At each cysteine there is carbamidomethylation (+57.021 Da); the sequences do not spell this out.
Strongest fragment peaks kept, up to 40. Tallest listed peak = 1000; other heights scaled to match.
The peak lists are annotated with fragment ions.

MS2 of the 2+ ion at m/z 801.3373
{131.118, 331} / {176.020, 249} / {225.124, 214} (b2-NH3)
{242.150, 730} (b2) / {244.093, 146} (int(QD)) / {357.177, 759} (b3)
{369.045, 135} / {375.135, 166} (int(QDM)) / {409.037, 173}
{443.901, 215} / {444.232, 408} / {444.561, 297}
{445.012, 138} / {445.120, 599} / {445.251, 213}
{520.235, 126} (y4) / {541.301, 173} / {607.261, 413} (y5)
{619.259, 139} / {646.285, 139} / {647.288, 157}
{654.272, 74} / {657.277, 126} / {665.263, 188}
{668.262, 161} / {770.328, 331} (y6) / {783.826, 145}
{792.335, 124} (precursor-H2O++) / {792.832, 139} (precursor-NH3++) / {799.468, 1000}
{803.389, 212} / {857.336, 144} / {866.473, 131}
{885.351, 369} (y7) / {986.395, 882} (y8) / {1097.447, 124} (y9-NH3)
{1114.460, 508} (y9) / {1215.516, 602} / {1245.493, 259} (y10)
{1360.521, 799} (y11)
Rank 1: LQDMQTDYSCNAR
Assignment confidence: near certain, 99%
Runners-up: nothing close
Chemical formula: C63H100N20O25S2 | Calculated monoisotopic mass: 1600.6610 Da | Precursor error: -0.6 ppm | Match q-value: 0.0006 | Protein: Neurofascin (Nfasc, P97685) | Order taken from the database: L1-Q2, C10-R13

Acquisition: Taxon: Rattus norvegicus. The sample: strain: Sprague-Dawley; material: primary hippocampal neurons; extract: streptavidin pull-down of biotinylated proteins. Proteins were proteolysed with trypsin. Ions fragmented via HCD.